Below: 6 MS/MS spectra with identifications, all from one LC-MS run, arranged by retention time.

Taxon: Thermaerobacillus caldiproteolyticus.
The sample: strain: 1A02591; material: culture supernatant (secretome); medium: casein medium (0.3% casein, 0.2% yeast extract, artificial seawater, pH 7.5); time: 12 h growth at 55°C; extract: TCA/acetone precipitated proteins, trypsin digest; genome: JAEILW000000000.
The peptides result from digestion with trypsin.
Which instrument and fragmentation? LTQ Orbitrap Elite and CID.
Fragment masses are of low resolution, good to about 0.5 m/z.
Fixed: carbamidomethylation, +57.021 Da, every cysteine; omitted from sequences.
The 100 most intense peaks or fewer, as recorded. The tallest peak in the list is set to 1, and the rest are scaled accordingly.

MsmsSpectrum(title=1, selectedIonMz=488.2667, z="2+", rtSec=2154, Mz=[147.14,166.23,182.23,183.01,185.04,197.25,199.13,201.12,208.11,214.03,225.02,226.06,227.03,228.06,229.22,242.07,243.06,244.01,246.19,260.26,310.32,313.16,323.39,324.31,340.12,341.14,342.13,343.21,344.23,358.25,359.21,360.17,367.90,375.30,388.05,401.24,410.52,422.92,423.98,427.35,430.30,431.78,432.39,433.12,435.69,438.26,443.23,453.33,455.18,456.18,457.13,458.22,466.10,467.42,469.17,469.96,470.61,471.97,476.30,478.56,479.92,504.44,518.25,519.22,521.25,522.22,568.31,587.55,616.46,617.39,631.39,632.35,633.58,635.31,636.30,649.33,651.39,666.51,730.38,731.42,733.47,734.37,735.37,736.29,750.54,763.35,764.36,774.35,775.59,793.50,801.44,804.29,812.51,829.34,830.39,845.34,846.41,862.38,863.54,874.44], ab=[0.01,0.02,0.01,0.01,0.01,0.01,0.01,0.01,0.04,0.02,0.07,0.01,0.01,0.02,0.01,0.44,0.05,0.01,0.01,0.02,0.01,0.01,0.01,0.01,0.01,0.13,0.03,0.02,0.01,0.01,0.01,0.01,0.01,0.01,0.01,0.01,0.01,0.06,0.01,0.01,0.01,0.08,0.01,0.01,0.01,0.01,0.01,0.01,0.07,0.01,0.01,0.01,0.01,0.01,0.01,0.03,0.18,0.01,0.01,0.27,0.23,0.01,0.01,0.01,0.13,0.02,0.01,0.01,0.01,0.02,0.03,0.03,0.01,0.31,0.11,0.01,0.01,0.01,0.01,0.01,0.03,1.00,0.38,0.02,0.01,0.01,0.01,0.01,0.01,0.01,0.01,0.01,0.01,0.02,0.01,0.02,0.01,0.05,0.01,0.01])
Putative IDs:
* IQVNPNYK - 99%
Mods: none
Calculated mass: 974.5185 Da
Protein match: oligo-1,6-glucosidase (HNR31_001490, A0A7W0C023)
Residues: 440-447
Taxon: Thermaerobacillus caldiproteolyticus
Peak assignments:
734.37  y6
242.07  b2
735.37  y6 iso1
635.31  y5
479.92  prec-NH3(2+)
341.14  b3
521.25  y4
636.30  y5 iso1
431.78  y7(2+)
455.18  b4
225.02  b2-NH3
862.38  y7
522.22  y4 iso1
845.34  y7-NH3
214.03  a2
456.18  b4 iso1
846.41  y7-NH3 iso1
863.54  y7 iso1

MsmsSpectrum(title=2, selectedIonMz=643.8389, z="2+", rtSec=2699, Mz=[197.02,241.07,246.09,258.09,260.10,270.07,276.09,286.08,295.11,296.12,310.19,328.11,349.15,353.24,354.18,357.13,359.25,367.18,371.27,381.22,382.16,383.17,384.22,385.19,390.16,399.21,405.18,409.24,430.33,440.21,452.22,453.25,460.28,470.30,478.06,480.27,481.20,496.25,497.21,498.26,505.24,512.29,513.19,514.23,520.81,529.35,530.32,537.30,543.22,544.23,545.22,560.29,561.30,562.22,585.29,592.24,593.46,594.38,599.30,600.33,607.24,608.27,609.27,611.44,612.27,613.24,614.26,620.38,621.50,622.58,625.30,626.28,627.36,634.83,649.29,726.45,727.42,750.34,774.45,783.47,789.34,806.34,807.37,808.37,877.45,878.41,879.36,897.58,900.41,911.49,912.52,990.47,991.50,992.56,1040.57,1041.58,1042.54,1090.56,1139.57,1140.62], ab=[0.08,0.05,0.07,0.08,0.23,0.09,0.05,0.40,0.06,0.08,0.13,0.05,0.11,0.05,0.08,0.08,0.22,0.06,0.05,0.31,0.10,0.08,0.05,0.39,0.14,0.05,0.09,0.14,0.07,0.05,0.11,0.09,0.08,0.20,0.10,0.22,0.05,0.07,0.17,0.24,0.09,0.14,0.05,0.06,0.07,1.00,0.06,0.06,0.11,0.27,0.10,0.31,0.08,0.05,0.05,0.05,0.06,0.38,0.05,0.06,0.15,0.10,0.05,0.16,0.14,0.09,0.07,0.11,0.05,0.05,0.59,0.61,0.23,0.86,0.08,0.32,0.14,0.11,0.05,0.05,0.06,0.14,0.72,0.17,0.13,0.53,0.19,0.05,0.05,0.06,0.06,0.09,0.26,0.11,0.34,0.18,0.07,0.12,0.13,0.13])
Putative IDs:
* VPVIAGTGSN(deam)NTR - 95%
Mods: deamidation on N10
Calculated mass: 1285.6626 Da
Protein match: 4-hydroxy-tetrahydrodipicolinate synthase (dapA, A0A7W0BWW7)
Residues: 73-85
Taxon: Thermaerobacillus caldiproteolyticus
Peak assignments:
634.83  prec-H2O(2+)
807.37  y8
878.41  y9
594.38  y12(2+)
381.22  a4
991.50  y10
480.27  b5
879.36  y9 iso1
808.37  y8 iso1
390.16  y3
409.24  b4
1090.56  y11
992.56  y10 iso1
750.34  y7
620.38  b7-H2O
452.22  a5
505.24  y4
296.12  b3
649.29  y6
258.09  y2-H2O
197.02  b2
496.25  y10(2+)
789.34  y8-H2O
537.30  b6
481.20  b5 iso1
592.24  y5
276.09  y2
621.50  b7-H2O iso1
897.58  b10

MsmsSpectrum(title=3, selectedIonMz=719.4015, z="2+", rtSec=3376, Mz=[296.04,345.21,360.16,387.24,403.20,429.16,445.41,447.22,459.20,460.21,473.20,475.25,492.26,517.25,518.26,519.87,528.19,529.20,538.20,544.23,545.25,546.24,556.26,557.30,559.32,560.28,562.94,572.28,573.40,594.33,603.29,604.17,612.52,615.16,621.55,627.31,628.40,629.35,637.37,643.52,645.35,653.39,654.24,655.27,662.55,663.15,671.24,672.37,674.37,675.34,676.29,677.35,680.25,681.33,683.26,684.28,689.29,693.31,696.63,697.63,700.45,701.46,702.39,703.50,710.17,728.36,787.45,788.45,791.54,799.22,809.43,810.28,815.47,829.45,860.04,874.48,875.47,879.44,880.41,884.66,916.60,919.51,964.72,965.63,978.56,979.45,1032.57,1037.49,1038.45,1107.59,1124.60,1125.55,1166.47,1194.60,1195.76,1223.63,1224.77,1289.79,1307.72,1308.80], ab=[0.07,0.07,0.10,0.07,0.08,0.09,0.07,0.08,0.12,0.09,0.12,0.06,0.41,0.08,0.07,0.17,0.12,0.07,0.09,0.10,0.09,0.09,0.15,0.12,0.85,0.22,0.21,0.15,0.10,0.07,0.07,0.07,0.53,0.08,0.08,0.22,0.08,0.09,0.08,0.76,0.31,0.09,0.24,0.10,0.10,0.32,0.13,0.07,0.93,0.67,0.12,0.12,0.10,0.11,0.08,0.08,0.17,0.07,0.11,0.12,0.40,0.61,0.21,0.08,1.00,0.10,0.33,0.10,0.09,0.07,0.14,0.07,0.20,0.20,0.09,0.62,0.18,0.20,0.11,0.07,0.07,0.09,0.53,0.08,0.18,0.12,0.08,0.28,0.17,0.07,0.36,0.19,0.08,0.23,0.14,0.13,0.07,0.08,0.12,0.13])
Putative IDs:
* ITVSYSIN(deam)GVAGKK - 98%
Mods: deamidation on N8
Calculated mass: 1436.7875 Da
Protein match: Putative redox protein (HNR31_002658, A0A7V9Z8D0)
Residues: 126-139
Taxon: Thermaerobacillus caldiproteolyticus
Peak assignments:
710.17  prec-H2O(2+)
674.37  y7
559.32  y6
874.48  y9
612.52  y12(2+)
1124.60  y11
787.45  y8
663.15  y13(2+)
1037.49  y10
560.28  y6 iso1
562.94  y11(2+)
879.44  b8
1125.55  y11 iso1
875.47  y9 iso1
1038.45  y10 iso1
1223.63  y12
880.41  b8 iso1
788.45  y8 iso1
546.24  b5-H2O
919.51  b9-NH3
403.20  y4
1224.77  y12 iso1
296.04  b3-H2O
1107.59  y11-NH3
603.29  y12-H2O(2+)

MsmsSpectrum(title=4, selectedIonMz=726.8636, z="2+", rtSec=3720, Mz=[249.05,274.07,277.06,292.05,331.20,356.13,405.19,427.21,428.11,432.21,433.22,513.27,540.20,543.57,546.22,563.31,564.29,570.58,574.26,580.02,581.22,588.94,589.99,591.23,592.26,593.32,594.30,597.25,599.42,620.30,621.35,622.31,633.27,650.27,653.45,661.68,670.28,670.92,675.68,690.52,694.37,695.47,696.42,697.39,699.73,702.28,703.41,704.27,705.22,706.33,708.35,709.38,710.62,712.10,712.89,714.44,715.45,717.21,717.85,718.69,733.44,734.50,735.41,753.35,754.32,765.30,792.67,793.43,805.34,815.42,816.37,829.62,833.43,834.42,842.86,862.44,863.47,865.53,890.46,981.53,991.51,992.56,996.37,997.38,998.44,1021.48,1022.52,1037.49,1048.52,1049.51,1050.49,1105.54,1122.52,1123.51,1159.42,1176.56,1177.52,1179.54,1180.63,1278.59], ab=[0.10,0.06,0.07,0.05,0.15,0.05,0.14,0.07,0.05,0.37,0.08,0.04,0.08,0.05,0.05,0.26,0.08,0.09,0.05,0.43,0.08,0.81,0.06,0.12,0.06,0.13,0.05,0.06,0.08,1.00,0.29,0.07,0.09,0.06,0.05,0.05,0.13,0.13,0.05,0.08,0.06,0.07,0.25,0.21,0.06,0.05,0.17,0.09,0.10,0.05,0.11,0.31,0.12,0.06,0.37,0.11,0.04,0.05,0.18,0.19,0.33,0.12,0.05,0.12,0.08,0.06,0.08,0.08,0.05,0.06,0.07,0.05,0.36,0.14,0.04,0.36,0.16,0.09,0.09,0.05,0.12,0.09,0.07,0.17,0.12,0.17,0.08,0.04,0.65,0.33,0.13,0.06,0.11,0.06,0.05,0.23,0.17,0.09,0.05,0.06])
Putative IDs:
* IYQGEEIGMTGVR - 99%
Mods: none
Calculated mass: 1451.7079 Da
Protein match: Oligo-1,6-glucosidase (HNR31_001185, A0A7V9Z5H0)
Residues: 345-357
Taxon: Thermaerobacillus caldiproteolyticus
Peak assignments:
620.30  y6
588.94  y11(2+)
1048.52  y10
432.21  y4
833.43  b7
862.44  y8
733.44  y7
1049.51  y10 iso1
621.35  y6 iso1
563.31  y5
1176.56  y11
717.85  prec-H2O(2+)
1021.48  b9
1177.52  y11 iso1
863.47  y8 iso1
331.20  y3
834.42  b7 iso1
405.19  b3
670.28  y12(2+)
991.51  y9
734.50  y7 iso1
591.23  b5
1122.52  b10
890.46  b8
992.56  y9 iso1
1179.54  b11
433.22  y4 iso1
1022.52  b9 iso1
564.29  y5 iso1
816.37  b7-NH3
277.06  b2
1278.59  b12
1105.54  b10-NH3
815.42  b7-H2O
592.26  b5 iso1
1123.51  b10 iso1
274.07  y2
702.28  b6-H2O
574.26  b5-NH3
1180.63  b11 iso1
546.22  y5-NH3

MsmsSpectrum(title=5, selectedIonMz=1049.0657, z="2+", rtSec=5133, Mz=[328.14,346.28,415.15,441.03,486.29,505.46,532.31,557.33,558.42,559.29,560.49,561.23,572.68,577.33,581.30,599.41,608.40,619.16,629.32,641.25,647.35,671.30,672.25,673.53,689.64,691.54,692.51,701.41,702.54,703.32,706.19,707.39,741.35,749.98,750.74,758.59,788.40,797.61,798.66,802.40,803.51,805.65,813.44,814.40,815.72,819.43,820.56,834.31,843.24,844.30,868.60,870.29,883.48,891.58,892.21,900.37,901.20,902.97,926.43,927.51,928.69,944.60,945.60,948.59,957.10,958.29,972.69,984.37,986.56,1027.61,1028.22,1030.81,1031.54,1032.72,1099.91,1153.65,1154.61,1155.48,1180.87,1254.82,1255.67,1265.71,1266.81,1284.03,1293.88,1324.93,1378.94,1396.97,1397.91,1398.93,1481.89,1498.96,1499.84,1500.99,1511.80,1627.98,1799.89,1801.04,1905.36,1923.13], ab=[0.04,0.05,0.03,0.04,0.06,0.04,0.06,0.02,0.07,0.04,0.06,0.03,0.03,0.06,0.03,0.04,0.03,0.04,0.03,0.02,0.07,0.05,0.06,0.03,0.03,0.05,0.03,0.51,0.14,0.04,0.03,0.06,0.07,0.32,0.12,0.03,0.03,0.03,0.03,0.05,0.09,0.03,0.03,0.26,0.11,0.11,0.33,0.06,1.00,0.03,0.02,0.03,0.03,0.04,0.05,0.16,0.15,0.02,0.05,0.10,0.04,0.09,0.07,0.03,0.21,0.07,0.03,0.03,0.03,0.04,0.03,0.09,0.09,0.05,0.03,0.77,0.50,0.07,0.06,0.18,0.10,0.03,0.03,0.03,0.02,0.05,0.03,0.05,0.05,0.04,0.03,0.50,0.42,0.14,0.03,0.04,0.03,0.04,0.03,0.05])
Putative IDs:
* AILN(deam)GEPFTPEILPVKSDR - 95%
Mods: deamidation on N4
Calculated mass: 2096.1154 Da
Protein match: Aspartate-semialdehyde dehydrogenase (asd, A0A7W0BXE3)
Residues: 177-195
Taxon: Thermaerobacillus caldiproteolyticus
Peak assignments:
843.24  b8 or y15(2+)
1153.65  y10
701.41  y6
1498.96  y13
1154.61  y10 iso1
1499.84  y13 iso1
749.98  y13(2+)
814.40  y7
957.10  y17(2+)
1254.82  y11
900.37  y16(2+)
702.54  y6 iso1
1255.67  y11 iso1
927.51  y8
944.60  b9
945.60  b9 iso1
926.43  b9-H2O
1923.13  b18
599.41  b6
1801.04  y16 iso1
505.46  y4
928.69  y8 iso1
1627.98  y14
1481.89  y13-NH3
1799.89  y16
581.30  b6-H2O
1265.71  b12-H2O

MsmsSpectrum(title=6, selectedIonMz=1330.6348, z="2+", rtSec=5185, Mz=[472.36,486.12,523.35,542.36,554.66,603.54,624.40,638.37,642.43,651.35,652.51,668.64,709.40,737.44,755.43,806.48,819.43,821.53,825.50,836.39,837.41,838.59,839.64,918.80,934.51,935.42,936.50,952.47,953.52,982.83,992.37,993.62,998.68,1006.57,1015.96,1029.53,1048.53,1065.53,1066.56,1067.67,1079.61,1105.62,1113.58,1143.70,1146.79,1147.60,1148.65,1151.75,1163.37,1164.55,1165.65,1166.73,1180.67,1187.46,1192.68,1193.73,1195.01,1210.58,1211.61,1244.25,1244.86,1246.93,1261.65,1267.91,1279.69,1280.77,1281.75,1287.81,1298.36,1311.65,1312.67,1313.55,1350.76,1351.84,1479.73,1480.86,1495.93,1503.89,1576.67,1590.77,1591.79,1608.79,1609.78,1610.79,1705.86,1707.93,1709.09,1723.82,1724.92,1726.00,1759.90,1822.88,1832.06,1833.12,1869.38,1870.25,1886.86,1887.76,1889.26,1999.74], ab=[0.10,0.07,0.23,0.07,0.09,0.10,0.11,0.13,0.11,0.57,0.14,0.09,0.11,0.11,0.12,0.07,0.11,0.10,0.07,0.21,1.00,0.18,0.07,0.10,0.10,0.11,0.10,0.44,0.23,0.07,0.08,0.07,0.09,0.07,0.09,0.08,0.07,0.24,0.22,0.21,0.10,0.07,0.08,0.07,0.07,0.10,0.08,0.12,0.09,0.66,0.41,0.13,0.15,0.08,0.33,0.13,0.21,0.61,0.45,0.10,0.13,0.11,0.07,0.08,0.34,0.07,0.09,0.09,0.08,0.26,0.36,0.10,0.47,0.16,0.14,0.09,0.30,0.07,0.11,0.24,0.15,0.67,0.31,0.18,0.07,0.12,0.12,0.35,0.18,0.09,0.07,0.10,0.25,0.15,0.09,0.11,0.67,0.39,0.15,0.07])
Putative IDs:
* TAVSMLGLYDEEADVIDADANYRK with an M+1 precursor - 99%
Mods: none
Calculated mass: 2658.2483 Da
Protein match: Citrate synthase (HNR31_000537, A0A7V9Z4C9)
Residues: 96-119
Taxon: Thermaerobacillus caldiproteolyticus
Peak assignments:
837.41  y7
1886.86  y16
1608.79  y14
1164.55  y10
651.35  y5
1350.76  y12
952.47  y8
1165.65  y10 iso1
1887.76  y16 iso1
1723.82  y15
1279.69  y11
1609.78  y14 iso1
1065.53  y9
1590.77  y14-H2O
953.52  y8 iso1
1724.92  y15 iso1
838.59  y7 iso1
1351.84  y12 iso1
1591.79  y14-H2O iso1
1180.67  b11
1479.73  y13
652.51  y5 iso1
755.43  b8-H2O
1707.93  b16
1709.09  b16 iso1
819.43  y7-H2O
935.42  y8-NH3
642.43  b7-H2O
1576.67  b15-H2O
936.50  b9
1147.60  y10-NH3
1244.25  y22(2+)
1822.88  b17
1480.86  y13 iso1
1148.65  y10-NH3 iso1
1261.65  y11-H2O
1705.86  y15-H2O
1280.77  y11 iso1
1048.53  y9-NH3